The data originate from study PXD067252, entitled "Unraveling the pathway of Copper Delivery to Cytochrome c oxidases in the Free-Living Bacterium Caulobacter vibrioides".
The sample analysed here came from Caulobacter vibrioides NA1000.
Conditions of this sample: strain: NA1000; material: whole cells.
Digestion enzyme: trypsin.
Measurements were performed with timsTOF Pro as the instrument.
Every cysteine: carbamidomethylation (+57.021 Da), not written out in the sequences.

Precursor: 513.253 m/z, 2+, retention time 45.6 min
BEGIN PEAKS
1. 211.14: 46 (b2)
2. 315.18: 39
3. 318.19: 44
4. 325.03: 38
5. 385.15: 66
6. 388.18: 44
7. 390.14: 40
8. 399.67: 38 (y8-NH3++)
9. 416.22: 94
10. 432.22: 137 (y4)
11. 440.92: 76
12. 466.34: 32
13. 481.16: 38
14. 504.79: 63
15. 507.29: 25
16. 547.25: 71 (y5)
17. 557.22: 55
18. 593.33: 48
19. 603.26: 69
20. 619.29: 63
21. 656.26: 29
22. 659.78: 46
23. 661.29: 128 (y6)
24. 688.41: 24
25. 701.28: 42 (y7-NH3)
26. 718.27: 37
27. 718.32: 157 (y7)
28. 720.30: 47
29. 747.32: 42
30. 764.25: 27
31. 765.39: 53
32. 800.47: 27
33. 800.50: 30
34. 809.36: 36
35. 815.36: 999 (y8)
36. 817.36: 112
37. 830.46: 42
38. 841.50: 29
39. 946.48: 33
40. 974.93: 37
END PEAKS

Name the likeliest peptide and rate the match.
PIPGNDDAAR 99%

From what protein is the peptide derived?
Small ribosomal subunit protein uS2 (rpsB, B8GWS3), residues 200 to 209.

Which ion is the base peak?
At m/z 815.36 the ion is y8, which denotes the last 8 residues (PGNDDAAR), charge 1+.